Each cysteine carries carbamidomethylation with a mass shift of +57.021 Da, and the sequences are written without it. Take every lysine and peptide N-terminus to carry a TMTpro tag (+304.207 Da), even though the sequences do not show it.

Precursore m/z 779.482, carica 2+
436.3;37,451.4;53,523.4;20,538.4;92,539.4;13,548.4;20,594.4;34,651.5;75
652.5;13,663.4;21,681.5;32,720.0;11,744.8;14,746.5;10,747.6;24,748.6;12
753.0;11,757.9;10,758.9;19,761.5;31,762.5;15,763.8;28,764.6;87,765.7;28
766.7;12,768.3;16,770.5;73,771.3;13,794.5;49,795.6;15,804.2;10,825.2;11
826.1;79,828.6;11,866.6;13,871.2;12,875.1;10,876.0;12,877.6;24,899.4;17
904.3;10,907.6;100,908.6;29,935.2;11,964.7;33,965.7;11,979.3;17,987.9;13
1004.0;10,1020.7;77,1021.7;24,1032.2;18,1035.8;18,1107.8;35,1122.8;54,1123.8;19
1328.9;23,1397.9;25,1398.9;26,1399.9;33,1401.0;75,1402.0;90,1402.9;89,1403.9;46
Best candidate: MSASILLSK
Confidence: 99%
Modifications: only the fixed ones | Formula: C57[13C]14H126N12[15N]4O19S | Explained intensity: 54% | Backbone bonds with an ion: 8 of 8 | Observed mass: 1556.949 Da
Explained peaks: 436.3 b1 | 451.4 y1 | 523.4 b2 | 538.4 y2 | 539.4 y2 M+1 | 594.4 b3 | 651.5 y3 | 652.5 y3 M+1 | 663.4 b4-H2O | 681.5 b4 | 764.6 y4 | 765.7 y4 M+1 | 770.5 precursor-H2O++ | 794.5 b5 | 795.6 b5 M+1 | 877.6 y5 | 907.6 b6 | 908.6 b6 M+1 | 964.7 y6 | 965.7 y6 M+1 | 1020.7 b7 | 1021.7 b7 M+1 | 1035.8 y7 | 1107.8 b8 | 1122.8 y8 | 1123.8 y8 M+1

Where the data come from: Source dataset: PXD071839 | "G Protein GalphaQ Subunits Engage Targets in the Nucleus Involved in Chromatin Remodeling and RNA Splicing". Source species: Homo sapiens. The sample: strain: HEK293A; material: cells; extract: streptavidin pulldown of biotinylated proteins; multiplexed conditions: Galphaq(Q209L)-TurboID, Galphaq(wild type)-TurboID, TurboID-CaaX control. Proteins were subjected to digestion with trypsin. Precursors were fragmented using CID; instrument: Orbitrap Fusion. Fragment tolerance: 0.5 m/z.